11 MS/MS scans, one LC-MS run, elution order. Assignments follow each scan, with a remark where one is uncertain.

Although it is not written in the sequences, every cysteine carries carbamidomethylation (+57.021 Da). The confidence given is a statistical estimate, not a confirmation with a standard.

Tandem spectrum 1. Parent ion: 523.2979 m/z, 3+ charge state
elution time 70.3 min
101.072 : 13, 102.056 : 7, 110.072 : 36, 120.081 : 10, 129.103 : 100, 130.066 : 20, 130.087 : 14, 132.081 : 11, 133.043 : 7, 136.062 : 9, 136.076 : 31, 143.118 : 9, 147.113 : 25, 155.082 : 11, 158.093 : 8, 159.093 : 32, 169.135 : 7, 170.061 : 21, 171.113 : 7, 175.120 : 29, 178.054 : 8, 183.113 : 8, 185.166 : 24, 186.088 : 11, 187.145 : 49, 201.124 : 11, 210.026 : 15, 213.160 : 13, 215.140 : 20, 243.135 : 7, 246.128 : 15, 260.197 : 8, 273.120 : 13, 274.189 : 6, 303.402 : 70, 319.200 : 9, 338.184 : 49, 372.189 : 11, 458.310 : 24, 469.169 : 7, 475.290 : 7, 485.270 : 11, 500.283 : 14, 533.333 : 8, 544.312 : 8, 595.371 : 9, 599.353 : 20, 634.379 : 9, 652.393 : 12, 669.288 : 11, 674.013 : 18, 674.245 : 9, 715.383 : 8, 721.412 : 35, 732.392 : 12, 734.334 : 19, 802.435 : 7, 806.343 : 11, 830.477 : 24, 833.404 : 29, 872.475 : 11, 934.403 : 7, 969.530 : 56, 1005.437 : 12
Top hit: KSGQVVPGYGHAVLR - confident
Identified fragments: 969.530 -> y9+; 110.072 -> Imm-H; 136.076 -> Imm-Y; 175.120 -> y1+; 458.310 -> y4+; 599.353 -> b6+; 500.283 -> b5+; 273.120 -> int. SGQ; 101.072 -> Imm-Q; 652.393 -> y6+; 372.189 -> int. SGQV; 872.475 -> y8+; 485.270 -> y9++; 595.371 -> y5+; 158.093 -> y1-NH3+

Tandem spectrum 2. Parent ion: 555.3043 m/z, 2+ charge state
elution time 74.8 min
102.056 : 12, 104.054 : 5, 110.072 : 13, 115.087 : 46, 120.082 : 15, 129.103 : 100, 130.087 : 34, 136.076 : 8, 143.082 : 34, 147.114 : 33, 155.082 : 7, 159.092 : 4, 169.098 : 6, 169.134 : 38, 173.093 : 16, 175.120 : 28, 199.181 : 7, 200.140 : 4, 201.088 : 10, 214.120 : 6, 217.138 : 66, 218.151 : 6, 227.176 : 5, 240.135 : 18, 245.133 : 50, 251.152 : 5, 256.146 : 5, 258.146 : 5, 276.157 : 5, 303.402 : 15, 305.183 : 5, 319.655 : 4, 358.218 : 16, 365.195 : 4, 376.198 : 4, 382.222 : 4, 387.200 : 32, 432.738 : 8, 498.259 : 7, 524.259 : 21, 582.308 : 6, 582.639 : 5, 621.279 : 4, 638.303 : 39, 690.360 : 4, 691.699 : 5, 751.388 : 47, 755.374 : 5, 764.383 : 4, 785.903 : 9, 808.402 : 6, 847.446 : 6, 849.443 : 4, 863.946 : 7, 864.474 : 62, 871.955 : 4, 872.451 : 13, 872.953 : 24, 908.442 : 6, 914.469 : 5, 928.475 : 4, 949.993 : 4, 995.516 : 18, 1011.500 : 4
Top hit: IMLLNHPDR isolated at M+1 - confident
Identified fragments: 217.138 -> a2+; 864.474 -> y7+; 245.133 -> b2+; 751.388 -> y6+; 638.303 -> y5+; 387.200 -> y3+; 175.120 -> y1+; 524.259 -> y4+; 995.516 -> y8+; 358.218 -> b3+; 110.072 -> Imm-H; 432.738 -> y7++; 498.259 -> y8++; 199.181 -> int. LL-CO; 847.446 -> y7-NH3+; 227.176 -> int. LL; 104.054 -> Imm-M; 376.198 -> y6++; 319.655 -> y5++; 365.195 -> int. LNH; 621.279 -> y5-NH3+

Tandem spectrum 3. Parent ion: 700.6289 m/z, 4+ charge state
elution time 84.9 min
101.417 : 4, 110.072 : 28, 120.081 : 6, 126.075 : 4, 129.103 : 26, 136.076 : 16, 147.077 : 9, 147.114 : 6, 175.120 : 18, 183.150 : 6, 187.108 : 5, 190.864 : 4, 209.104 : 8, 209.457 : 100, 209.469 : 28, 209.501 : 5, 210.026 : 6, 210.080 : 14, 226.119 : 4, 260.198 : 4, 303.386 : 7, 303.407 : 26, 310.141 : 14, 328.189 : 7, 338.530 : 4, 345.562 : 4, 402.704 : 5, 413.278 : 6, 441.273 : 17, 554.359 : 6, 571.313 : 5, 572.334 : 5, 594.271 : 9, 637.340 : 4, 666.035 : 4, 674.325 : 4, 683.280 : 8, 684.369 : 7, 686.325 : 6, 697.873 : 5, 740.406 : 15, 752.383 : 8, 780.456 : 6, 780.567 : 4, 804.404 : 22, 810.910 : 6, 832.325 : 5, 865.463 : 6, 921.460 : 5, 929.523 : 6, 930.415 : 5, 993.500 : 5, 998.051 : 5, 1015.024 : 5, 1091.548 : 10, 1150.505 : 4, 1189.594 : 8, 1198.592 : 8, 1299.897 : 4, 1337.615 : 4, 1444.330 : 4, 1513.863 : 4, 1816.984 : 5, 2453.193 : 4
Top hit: KLDVDPAKVNVHGGAVSIGHPIGM(ox)SGAR isolated at M+1 - possible
Identified fragments: 110.072 -> Imm-H; 804.404 -> y8+; 175.120 -> y1+; 740.406 -> y8-CH4SO+; 594.271 -> y6+; 1198.592 -> y12+; 929.523 -> b19++; 402.704 -> y8++; 571.313 -> b5+; 998.051 -> b20++

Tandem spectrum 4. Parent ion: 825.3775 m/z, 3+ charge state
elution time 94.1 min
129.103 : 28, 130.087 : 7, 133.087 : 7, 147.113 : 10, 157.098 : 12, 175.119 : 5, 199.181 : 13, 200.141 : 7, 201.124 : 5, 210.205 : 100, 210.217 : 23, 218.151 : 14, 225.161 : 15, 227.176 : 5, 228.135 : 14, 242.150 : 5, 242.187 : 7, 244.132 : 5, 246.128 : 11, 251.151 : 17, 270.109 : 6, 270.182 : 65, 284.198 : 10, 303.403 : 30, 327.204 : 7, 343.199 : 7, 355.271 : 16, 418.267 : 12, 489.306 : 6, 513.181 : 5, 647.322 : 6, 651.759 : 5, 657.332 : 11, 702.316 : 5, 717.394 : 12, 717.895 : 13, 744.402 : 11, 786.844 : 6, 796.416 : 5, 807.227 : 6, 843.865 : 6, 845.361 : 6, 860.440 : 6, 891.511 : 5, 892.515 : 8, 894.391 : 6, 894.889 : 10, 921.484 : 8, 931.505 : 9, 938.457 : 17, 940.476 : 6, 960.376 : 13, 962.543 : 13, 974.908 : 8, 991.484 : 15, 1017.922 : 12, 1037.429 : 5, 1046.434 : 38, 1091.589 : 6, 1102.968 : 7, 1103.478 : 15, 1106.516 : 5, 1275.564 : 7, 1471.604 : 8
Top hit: VGLIGSCTNSSYED(-h2o)M(ox)GRCASIAK - unlikely
Identified fragments: 270.182 -> b3+; 1046.434 -> y19++; 129.103 -> a2+; 1103.478 -> y20++ isotope; 991.484 -> y9-H2O+; 218.151 -> y2+; 157.098 -> b2+; 1017.922 -> y18++; 418.267 -> y4+; 894.889 -> y16++ isotope; 284.198 -> int. GLI; 147.113 -> y1+; 200.141 -> y2-H2O+; 242.187 -> a3+; 130.087 -> y1-NH3+; 1102.968 -> y20++; 343.199 -> int. ASIA; 786.844 -> y14++; 489.306 -> y5+; 894.391 -> y16++; 843.865 -> y15++; 1106.516 -> y10+; 1037.429 -> y19-H2O++; 201.124 -> y2-NH3+

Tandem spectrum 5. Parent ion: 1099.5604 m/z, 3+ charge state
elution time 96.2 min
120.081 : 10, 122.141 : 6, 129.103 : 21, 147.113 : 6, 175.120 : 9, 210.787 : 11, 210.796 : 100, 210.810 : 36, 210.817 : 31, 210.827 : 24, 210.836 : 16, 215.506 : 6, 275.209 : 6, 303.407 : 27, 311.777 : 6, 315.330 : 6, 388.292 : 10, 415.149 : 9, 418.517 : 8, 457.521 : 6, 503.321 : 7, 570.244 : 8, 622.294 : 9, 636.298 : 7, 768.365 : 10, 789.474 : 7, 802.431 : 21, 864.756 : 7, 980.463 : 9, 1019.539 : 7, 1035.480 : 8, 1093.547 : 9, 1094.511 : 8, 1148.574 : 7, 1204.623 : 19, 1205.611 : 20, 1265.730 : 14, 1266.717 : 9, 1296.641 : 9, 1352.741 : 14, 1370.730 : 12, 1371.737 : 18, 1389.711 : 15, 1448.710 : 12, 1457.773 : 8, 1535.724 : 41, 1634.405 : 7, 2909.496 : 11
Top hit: FNGGGHINHTIFWQNLSPNKTQPSDDLKK isolated at M+3 - likely; alternatively FNGGGHINHTIFWQN(deam)LSPNKTQPSDDLKK isolated at M+2 - unlikely
The extra dalton could be deamidation or an isotope peak.
Identified fragments for the first candidate: 802.431 -> y7+; 129.103 -> y1-H2O+; 1371.737 -> y12+ isotope; 1352.741 -> y12-H2O+; 1370.730 -> y12+; 120.081 -> Imm-F; 388.292 -> y3+; 570.244 -> b6+; 1457.773 -> y13+; 1035.480 -> b10+; 503.321 -> y4+; 1148.574 -> b11+; 147.113 -> y1+; 275.209 -> y2+

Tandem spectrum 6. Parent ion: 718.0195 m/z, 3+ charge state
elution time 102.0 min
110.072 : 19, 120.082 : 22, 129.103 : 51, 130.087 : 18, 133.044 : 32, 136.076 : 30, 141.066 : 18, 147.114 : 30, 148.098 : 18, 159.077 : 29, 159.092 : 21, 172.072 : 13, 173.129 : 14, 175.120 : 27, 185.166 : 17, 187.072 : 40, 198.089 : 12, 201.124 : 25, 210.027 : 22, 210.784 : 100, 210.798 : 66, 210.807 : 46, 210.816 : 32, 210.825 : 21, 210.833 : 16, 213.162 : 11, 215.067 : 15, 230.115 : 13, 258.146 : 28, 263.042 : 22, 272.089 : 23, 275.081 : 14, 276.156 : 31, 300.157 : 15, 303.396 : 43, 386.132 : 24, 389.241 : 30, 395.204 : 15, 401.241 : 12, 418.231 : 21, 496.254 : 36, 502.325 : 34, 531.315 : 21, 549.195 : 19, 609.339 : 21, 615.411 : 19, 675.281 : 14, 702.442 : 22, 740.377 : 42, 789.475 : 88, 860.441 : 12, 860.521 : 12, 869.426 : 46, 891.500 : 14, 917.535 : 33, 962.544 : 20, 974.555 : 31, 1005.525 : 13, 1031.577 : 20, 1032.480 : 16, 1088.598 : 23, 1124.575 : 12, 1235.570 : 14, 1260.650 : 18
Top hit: GELGCASICNGGGGASSILIEK isolated at M+2 - probable
Identified fragments: 789.475 -> y7+; 129.103 -> y1-H2O+; 187.072 -> b2+; 502.325 -> y4+; 917.535 -> y9+; 133.044 -> Imm-C(cam); 276.156 -> y2+; 974.555 -> y10+; 147.114 -> y1+; 389.241 -> y3+; 159.077 -> a2+; 258.146 -> y2-H2O+; 1088.598 -> y12+; 702.442 -> y6+; 1031.577 -> y11+; 615.411 -> y5+; 130.087 -> y1-NH3+; 300.157 -> b3+; 675.281 -> b7+; 172.072 -> int. GGG; 401.241 -> int. SSIL

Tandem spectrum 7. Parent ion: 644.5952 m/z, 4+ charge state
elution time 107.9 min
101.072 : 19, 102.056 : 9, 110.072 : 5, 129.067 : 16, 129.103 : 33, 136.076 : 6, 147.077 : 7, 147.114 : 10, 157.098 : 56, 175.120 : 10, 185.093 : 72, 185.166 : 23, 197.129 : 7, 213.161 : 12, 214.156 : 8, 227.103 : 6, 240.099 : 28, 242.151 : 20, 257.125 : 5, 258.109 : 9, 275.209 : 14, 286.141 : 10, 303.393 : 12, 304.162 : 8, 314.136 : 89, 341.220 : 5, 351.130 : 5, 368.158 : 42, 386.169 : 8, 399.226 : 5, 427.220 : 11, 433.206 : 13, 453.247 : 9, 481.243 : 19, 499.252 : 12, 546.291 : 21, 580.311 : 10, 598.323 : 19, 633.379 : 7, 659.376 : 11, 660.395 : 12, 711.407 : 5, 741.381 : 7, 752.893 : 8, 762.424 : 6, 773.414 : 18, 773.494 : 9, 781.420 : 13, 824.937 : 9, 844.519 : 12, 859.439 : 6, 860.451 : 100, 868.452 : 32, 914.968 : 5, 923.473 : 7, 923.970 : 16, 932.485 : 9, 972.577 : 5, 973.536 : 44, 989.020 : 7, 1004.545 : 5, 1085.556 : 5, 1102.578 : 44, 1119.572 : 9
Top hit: EQQIVIQSSGGLSKDEIENMIKK isolated at M+1 - confident
Identified fragments: 368.158 -> b3-H2O+; 129.103 -> y1-H2O+; 868.452 -> y16++; 240.099 -> b2-H2O+; 101.072 -> Imm-Q; 598.323 -> b5+; 481.243 -> b4-H2O+; 923.970 -> y17-NH3++; 275.209 -> y2+; 781.420 -> y14++; 499.252 -> b4+; 147.114 -> y1+; 580.311 -> b5-H2O+; 932.485 -> y17++; 824.937 -> y15++; 1119.572 -> y9+; 258.109 -> b2+; 102.056 -> a1+; 386.169 -> b3+; 633.379 -> y5+; 923.473 -> y17-H2O++; 989.020 -> y18++; 762.424 -> y6+; 859.439 -> y16-H2O++; 711.407 -> b6+; 1004.545 -> y8+; 341.220 -> int. QIV

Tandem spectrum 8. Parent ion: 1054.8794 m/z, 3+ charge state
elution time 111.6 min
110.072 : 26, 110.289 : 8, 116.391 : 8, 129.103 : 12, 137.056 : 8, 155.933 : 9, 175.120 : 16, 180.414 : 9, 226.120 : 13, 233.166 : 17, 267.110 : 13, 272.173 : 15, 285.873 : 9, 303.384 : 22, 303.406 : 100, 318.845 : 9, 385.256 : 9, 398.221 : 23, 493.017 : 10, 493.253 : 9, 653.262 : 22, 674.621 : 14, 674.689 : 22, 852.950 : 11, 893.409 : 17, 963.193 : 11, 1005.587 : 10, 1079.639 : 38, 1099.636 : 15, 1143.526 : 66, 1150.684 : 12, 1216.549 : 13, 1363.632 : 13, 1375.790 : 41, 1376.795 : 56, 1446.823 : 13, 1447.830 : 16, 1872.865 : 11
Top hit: FIHEDDKCVAFHDVAPQAPTHFLVIPR isolated at M+3 - probable
Identified fragments: 1376.795 -> y12+ isotope; 1375.790 -> y12+; 1079.639 -> y9+; 110.072 -> Imm-H; 398.221 -> b3+; 233.166 -> a2+; 175.120 -> y1+; 1447.830 -> y13+ isotope; 272.173 -> y2+; 1446.823 -> y13+; 1150.684 -> y10+; 385.256 -> y3+

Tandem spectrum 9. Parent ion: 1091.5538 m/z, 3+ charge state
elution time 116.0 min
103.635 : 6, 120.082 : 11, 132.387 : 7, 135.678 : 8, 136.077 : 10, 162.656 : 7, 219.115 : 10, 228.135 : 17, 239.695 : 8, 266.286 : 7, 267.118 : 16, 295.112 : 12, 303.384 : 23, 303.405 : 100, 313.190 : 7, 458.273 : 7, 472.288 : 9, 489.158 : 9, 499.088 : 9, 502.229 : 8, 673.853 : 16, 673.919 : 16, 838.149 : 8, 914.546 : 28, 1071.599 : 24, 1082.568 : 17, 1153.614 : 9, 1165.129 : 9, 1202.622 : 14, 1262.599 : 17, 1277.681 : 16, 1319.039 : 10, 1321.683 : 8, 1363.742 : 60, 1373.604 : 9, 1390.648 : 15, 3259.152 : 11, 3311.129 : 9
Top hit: YMYSTAPQ(deam)PSKSDLHTVPLAGYGYGLPISR isolated at M+2 - possible; alternatively YMYSTAPQPSKSDLHTVPLAGYGYGLPISR isolated at M+3 - unlikely
The extra dalton could be deamidation or an isotope peak.
Identified fragments for the first candidate: 1363.742 -> y13+; 1082.568 -> y10+; 228.135 -> y4-NH3++; 267.118 -> a2+; 673.853 -> y13-NH3++; 1277.681 -> y24++; 295.112 -> b2+; 136.077 -> Imm-Y; 472.288 -> y4+; 1153.614 -> y11+; 313.190 -> y6-NH3++

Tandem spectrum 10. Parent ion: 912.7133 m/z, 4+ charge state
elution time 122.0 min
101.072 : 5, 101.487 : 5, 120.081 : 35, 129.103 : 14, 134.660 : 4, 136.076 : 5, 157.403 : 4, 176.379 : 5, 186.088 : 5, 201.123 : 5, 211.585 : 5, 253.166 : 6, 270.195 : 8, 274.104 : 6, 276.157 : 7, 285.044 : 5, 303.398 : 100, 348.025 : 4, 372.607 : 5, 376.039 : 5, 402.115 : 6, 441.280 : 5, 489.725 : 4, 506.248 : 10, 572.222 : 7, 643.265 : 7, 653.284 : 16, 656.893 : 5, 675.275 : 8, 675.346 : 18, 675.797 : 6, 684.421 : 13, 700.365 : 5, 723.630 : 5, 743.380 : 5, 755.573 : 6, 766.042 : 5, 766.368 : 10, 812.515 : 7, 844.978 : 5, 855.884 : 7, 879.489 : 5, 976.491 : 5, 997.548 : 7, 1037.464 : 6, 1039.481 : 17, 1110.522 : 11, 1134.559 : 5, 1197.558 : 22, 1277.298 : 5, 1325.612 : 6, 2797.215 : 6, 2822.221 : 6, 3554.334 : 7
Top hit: LRPAFVKPYGTVTAANASFLTDGASACIIM(ox)TEEK isolated at M+2 - possible; alternatively LRPAFVKPYGTVTAAN(deam)ASFLTDGASACIIM(ox)TEEK isolated at M+1 - unlikely
The extra dalton could be deamidation or an isotope peak.
Identified fragments for the first candidate: 120.081 -> Imm-F; 1197.558 -> y10+; 1039.481 -> y8+; 653.284 -> y5+; 129.103 -> y1-H2O+; 684.421 -> b6+; 1110.522 -> y9+; 766.368 -> y6+; 506.248 -> y4+; 270.195 -> b2+; 276.157 -> y2+; 812.515 -> b7+; 253.166 -> b2-NH3+; 1325.612 -> y12+; 274.104 -> int. TDG; 879.489 -> b17++; 136.076 -> Imm-Y

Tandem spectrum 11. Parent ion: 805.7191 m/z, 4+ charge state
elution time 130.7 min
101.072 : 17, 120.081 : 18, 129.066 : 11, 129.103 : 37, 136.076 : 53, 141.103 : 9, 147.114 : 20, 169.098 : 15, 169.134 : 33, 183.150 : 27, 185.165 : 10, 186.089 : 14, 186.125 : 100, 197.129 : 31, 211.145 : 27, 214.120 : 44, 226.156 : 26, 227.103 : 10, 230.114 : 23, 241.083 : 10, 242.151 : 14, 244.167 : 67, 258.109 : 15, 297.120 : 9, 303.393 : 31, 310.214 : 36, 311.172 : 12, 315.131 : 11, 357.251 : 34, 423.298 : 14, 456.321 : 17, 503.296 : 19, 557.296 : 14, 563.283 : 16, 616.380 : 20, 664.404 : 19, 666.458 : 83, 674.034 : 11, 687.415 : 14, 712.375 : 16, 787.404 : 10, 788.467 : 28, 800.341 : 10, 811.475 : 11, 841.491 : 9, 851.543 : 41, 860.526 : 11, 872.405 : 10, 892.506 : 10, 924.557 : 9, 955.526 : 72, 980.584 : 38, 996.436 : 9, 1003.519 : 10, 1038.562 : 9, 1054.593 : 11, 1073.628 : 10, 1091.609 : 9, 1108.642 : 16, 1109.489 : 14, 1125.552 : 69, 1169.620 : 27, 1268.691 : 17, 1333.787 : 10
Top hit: NVPVPKEPLVFLKPTSSYLQEGQPIVLPK isolated at M+2 - probable
Identified fragments: 186.125 -> a2+; 666.458 -> y6+; 244.167 -> y2+; 136.076 -> Imm-Y; 214.120 -> b2+; 851.543 -> y8+; 980.584 -> y9+; 129.103 -> y1-H2O+; 310.214 -> int. PLV; 357.251 -> y3+; 226.156 -> y2-H2O+; 147.114 -> y1+; 664.404 -> int. PKEPLV; 120.081 -> Imm-F; 101.072 -> Imm-Q; 456.321 -> y4+; 1108.642 -> y10+; 423.298 -> int. PIVL; 311.172 -> b3+; 315.131 -> int. QEG; 1333.787 -> b12+; 1091.609 -> y10-NH3+; 297.120 -> int. QEG-H2O

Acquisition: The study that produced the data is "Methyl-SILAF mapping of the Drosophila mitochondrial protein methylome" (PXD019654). Sample origin: Drosophila melanogaster. Protein cleavage by trypsin. Precursor fragmentation: HCD.